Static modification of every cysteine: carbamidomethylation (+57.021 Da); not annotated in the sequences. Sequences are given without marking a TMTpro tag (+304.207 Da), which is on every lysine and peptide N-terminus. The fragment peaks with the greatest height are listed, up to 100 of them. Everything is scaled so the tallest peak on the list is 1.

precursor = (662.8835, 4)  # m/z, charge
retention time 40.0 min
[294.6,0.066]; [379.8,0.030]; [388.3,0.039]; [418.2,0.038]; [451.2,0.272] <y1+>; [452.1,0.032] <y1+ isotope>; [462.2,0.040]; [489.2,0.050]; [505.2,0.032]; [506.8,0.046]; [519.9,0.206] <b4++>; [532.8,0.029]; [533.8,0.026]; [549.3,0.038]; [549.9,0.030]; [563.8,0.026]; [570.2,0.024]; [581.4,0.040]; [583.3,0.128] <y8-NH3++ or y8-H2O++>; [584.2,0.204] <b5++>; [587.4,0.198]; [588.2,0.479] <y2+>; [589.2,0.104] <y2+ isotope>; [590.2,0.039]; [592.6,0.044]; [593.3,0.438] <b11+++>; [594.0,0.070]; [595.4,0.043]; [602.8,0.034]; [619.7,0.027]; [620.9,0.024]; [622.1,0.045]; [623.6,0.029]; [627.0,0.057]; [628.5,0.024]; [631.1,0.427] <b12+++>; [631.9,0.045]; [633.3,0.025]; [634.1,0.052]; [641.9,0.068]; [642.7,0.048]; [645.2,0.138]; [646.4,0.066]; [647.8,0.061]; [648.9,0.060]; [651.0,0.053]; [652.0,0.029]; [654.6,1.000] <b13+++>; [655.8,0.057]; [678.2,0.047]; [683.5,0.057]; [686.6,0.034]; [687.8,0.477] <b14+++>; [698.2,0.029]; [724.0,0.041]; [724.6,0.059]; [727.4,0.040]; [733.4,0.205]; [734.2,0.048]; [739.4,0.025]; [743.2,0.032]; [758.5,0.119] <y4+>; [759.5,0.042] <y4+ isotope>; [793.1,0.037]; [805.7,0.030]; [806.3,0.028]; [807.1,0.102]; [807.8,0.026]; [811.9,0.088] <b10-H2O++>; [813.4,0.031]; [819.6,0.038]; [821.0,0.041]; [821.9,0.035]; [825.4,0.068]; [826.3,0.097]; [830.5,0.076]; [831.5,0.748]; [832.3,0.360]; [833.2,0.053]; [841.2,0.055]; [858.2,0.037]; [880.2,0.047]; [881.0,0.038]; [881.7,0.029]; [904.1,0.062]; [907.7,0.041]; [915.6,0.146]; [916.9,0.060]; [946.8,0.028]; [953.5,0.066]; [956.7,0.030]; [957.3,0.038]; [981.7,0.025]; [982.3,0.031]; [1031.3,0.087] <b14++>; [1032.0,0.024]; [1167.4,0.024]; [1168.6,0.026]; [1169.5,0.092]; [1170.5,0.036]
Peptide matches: {"KGEDEVVTSSHLAVHK": "firm, 99%"}
Molecular formula: C98[13C]21H197N25[15N]6O35
Matched intensity: 44%
Bonds covered: 7 of 15
From protein: Titin (TTN, Q8WZ42)
Species: Homo sapiens
Order taken from the database: K1-D4, V6-H11

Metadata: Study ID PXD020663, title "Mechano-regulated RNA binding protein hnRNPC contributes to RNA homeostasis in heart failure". Taxonomy: Homo sapiens. The protein sample was treated with trypsin for digestion. The instrument was Orbitrap Fusion Lumos, and the fragmentation method was CID. The fragment scans are low resolution (about ±0.5 m/z).